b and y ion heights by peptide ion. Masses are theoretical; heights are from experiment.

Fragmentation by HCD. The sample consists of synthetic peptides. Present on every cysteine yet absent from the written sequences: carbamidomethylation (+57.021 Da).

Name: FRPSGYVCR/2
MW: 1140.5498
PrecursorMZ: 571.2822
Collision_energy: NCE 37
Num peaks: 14
175.119 22 y1
304.177 28 b2
335.150 3 y2
419.697 15 y7^2+
434.218 3 y3
497.748 6 y8^2+
545.283 5 b5
597.281 2 y4
654.303 11 y5
708.346 17 b6
741.335 18 y6
807.415 11 b7
838.388 100 y7
967.445 3 b8

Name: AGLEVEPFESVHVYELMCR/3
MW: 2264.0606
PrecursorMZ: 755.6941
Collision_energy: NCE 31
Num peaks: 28
129.066 4 b2
175.119 12 y1
242.150 32 b3
335.150 4 y2
371.193 28 b4
466.190 7 y3
470.261 3 b5
554.257 15 y8^2+
579.274 12 y4
599.304 5 b6
647.308 7 y10^2+
648.317 4 b12^2+
708.317 8 y5
711.829 11 y11^2+
785.363 12 y12^2+
833.889 100 y13^2+
871.380 43 y6
898.411 16 y14^2+
947.945 17 y15^2+
970.448 28 y7
972.467 5 b9
1012.466 9 y16^2+
1107.507 48 y8
1206.576 8 y9
1293.608 14 y10
1295.627 3 b12
1422.650 8 y11
1666.772 3 y13

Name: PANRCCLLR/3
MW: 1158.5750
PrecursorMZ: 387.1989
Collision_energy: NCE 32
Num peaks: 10
169.097 3 b2
175.119 28 y1
283.140 1 b3
288.203 7 y2
401.287 5 y3
439.228 4 y6^2+
496.250 25 y7^2+
531.768 100 y8^2+
561.318 6 y4
721.348 9 y5